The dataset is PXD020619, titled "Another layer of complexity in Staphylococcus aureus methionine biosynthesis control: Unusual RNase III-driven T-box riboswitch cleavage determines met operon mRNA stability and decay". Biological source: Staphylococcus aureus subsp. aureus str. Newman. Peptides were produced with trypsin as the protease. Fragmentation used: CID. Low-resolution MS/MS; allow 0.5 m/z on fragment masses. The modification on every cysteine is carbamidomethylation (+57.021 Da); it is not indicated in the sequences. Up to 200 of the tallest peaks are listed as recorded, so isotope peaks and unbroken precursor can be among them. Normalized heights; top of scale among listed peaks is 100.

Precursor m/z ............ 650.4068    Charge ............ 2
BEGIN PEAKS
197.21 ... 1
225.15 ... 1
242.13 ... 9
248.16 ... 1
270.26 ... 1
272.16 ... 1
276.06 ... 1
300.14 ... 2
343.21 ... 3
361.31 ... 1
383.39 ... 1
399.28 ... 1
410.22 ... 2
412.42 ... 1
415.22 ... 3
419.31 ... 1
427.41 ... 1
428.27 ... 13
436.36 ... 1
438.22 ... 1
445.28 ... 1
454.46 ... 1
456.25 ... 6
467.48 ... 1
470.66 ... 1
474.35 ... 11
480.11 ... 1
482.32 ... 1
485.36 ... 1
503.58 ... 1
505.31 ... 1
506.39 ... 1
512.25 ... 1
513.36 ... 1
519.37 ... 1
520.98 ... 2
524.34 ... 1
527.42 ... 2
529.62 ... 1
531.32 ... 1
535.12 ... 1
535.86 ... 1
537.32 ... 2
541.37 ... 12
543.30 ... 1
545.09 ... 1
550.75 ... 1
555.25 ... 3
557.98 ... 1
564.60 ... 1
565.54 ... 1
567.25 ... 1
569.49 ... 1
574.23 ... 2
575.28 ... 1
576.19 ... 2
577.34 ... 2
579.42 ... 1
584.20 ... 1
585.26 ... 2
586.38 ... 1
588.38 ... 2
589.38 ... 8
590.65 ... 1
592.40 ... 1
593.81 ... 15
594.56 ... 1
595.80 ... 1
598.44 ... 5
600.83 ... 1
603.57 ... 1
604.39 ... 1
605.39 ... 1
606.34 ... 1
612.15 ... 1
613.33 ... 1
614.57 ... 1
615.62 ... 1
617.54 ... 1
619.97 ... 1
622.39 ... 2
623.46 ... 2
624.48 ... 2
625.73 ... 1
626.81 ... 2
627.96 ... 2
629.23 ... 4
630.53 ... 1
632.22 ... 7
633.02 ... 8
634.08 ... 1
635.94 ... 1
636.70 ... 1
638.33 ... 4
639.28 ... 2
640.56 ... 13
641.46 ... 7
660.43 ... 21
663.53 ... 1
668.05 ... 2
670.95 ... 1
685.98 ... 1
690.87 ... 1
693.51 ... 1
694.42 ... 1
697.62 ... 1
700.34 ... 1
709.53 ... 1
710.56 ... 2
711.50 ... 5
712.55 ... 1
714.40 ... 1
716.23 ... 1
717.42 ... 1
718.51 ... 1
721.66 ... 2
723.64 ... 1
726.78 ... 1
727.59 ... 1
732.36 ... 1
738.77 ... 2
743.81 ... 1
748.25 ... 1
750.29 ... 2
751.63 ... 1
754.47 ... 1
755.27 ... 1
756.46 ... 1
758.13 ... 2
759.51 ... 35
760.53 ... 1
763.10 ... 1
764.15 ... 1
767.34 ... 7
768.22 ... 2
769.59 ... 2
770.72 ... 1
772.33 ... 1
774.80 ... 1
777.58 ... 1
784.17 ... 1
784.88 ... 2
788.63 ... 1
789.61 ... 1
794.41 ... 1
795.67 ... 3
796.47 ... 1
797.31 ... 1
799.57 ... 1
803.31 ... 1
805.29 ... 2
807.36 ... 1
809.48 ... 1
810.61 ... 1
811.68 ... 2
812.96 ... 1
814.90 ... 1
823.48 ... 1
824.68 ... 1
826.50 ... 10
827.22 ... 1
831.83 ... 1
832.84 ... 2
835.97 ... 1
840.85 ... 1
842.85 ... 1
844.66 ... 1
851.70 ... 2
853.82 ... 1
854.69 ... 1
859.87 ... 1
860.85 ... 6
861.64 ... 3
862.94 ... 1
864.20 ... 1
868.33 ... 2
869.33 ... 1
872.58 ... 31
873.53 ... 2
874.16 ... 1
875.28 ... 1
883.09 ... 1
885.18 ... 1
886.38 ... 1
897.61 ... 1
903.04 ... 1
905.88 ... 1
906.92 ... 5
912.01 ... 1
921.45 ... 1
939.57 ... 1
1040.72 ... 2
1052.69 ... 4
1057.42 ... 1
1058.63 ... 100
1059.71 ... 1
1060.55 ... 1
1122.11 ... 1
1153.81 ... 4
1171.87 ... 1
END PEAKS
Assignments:
242.13 b2
343.21 y3-H2O
428.27 b3
474.35 y4
541.37 b4
589.38 y5
593.81 y10^2
622.39 b5-H2O
640.56 b5
660.43 y6
711.50 b6
712.55 b6 13C
759.51 y7
760.53 y7 13C
826.50 b7
872.58 y8
873.53 y8 13C
1040.72 y9-H2O
1052.69 b9
1058.63 y9
1059.71 y9 13C
1153.81 b10
Interpretation: LKWLVADLLTK
P(correct): 99%
Could also be: nothing close
Modified residues: none
Monoisotopic mass: 1298.7962 Da
Precursor mass error: +2.2 ppm
Bonds covered: 9 of 10
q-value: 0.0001
Protein: Protein/nucleic acid deglycase HchA (hchA, A6QEK3)
Position in protein: 235-245
Organism: Staphylococcus aureus